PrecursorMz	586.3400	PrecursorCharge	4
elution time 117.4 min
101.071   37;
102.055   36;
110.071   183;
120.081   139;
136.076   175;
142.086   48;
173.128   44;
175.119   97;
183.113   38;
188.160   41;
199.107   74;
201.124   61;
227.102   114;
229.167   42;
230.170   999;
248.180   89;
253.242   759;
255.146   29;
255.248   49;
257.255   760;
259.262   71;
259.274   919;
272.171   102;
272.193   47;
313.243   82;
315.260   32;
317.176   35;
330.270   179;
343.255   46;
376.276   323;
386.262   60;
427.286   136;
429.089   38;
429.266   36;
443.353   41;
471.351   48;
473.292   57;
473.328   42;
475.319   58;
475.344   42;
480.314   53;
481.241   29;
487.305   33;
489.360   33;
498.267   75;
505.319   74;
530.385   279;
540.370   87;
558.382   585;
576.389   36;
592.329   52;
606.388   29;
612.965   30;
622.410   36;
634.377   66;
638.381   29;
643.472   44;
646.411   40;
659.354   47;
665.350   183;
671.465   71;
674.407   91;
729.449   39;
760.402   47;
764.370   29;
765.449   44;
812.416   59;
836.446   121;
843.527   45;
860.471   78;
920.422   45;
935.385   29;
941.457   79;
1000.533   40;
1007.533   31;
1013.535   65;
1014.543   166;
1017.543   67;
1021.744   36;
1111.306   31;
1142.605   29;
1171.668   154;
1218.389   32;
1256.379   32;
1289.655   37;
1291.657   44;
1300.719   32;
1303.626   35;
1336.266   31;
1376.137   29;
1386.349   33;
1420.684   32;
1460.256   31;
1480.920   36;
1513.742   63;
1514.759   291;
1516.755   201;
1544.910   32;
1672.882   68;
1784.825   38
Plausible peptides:
1. LSK[TMT6plex]LPEFK[TMT6plex]EFC[Carbamidomethyl]EK[TMT6plex], 99%
Calculated monoisotopic mass: 2341.3324 Da | Error: -0.7 ppm | Bonds covered: 8 of 12 | Protein match: Arginine kinase (MGAL_10B039074, A0A8B6G3L2) | Residues: 306-318 | Order not shown by the fragments: L1-S2, P5-K8
Ion assignments: 102.06 immonium E, 120.08 immonium F, 173.13 a2, 183.11 b2-H2O, 201.12 b2, 230.17 whole tag, 376.28 y1, 487.31 y2-H2O, 505.32 y2, 530.39 a3, 540.37 b3-H2O, 558.38 b3, 634.38 internal EFK[TMT6plex], 643.47 a4, 665.35 y3, 671.47 b4, 812.42 y4, 836.45 y9++, 860.47 internal PEFK[TMT6plex]E, 941.46 y5, 1171.67 precursor++

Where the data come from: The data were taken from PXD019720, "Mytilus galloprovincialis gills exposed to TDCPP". The material is from Mytilus galloprovincialis. The sample: run type: fraction series; material: gills; mixed conditions: control, solvent control (acetone) and TDCPP 10 µg/L at 7 and 28 days; extract: high pH reversed-phase peptide fraction; fraction: fraction 6. The proteins were cleaved with trypsin. Mass spectrometer used: LTQ Orbitrap Elite.